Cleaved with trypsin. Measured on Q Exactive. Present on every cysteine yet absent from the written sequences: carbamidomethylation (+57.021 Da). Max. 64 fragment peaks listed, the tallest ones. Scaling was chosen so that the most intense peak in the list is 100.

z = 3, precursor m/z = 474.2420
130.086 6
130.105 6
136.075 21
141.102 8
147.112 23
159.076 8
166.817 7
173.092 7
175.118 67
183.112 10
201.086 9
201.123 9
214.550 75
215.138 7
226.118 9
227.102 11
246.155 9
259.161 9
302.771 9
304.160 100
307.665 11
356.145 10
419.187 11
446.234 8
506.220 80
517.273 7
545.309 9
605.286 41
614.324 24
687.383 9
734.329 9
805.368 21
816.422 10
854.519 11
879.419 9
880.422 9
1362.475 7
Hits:
1. IKGM[Oxidation]VAAEVSDER, 99%
Error: +1.0 ppm
Bonds covered: 8 of 12
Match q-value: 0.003
Residues the ladder does not order: I1-V5
Matched peaks: b3-H2O++ (141.102) | internal AE-CO (173.092) | y1 (175.118) | internal AE (201.086) | y2 (304.160) | y3 (419.187) | y4 (506.220) | b5 (545.309) | y5 (605.286) | b7 (687.383) | y6 (734.329) | y7 (805.368) | b8 (816.422)